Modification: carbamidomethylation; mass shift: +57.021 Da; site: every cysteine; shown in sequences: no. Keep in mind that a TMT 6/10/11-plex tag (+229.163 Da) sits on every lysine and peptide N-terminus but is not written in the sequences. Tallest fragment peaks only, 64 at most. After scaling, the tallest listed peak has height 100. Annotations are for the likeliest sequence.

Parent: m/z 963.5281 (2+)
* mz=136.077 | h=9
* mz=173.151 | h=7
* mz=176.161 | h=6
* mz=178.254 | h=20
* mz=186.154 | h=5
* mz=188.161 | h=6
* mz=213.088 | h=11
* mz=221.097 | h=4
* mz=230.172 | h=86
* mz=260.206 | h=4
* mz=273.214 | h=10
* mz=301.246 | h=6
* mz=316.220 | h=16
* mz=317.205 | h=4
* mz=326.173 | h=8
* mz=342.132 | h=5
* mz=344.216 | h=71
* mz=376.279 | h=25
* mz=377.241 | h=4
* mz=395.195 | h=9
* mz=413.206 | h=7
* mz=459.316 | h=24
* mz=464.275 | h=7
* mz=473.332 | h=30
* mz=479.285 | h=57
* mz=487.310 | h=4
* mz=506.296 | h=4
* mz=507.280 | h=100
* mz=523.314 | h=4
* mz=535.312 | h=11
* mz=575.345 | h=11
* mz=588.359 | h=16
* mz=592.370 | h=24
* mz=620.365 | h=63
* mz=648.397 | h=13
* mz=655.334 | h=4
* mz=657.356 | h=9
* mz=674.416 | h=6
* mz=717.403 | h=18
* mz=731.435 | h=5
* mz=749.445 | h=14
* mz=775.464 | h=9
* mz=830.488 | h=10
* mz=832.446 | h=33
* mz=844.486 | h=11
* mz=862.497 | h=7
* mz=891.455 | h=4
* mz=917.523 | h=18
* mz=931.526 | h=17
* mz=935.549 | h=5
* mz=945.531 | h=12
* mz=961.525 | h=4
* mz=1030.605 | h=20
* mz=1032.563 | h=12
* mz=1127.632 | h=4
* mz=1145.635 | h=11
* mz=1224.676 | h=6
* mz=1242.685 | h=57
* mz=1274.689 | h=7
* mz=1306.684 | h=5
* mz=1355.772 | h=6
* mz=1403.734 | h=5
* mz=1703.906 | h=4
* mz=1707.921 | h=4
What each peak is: 376.28 [y1], 523.31 [y2], 1306.68 [y9], 344.22 [b1], 507.28 [b2], 620.37 [b3], 832.45 [b5], 945.53 [b6], 1032.56 [b7], 1274.69 [b9], 1403.73 [b10], 459.32 [y2-CH4SO], 588.36 [y3-CH4SO], 717.40 [y4-CH4SO], 830.49 [y5-CH4SO], 917.52 [y6-CH4SO], 1030.61 [y7-CH4SO], 1145.64 [y8-CH4SO], 1242.69 [y9-CH4SO], 1355.77 [y10-CH4SO], 1127.63 [b8-H2O], 316.22 [a1], 479.29 [a2], 592.37 [a3], 931.53 [precursor-CH4SO++], 213.09 [int. PD], 326.17 [int. LPD], 413.21 [int. PDLS], 655.33 [int. PDLSIE], 136.08 [Imm-Y], 230.17 [intact tag]
Match: NYLPDLSIEEM(ox)K, almost certain
Chemical formula: C80[13C]8H142N16[15N]2O27S; Monoisotopic mass: 1925.0222 Da; Precursor error: +10.1 ppm; Intensity explained: 74%; Cleavages seen: 9 of 11; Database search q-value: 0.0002; Neutral mass: 1925.042 Da

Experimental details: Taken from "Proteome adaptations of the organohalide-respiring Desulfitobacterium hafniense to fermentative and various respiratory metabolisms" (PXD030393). The sample was taken from Desulfitobacterium hafniense DCB-2. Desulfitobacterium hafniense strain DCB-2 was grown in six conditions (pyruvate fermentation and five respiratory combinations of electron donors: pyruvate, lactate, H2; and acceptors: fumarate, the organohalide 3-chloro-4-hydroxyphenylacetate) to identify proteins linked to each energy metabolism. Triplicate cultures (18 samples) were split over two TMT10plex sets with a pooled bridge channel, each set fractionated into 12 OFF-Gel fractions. Recorded for this sample: strain: DCB-2; material: cells; extract: OFF-Gel peptide fraction; fraction: 01. enzyme=trypsin. MS/MS on Orbitrap Fusion Lumos, fragmentation by HCD.